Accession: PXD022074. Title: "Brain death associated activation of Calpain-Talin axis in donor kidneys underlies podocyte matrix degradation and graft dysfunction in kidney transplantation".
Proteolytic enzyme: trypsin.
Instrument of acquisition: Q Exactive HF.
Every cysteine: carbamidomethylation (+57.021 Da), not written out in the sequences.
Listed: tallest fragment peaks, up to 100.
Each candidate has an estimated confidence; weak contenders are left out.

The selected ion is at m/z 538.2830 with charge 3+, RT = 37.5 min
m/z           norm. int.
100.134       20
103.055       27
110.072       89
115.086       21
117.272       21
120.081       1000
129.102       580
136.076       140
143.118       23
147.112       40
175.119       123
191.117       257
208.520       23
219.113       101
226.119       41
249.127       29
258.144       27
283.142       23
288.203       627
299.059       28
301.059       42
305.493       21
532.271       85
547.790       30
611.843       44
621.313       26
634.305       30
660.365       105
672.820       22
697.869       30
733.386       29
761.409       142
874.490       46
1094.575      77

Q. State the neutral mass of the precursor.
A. Result 1611.827 Da; calc: (m/z − 1.00728) × 3.

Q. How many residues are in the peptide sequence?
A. Peptide length = 14 residues.

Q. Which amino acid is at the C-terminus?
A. R = arginine.

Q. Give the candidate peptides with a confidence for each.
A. FAGDKGYLTKEDLR
Assignment confidence: firm

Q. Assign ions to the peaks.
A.
ion	m/z
immonium F	120.08
immonium Y	136.08
y1	175.12
a2	191.12
b2	219.11
internal-KE	258.14
y2	288.20
y4	532.27
y9²⁺	547.79
y10²⁺	611.84
y5	660.37
y12²⁺	697.87
y13²⁺	733.39
y6	761.41
y7	874.49
y9	1094.58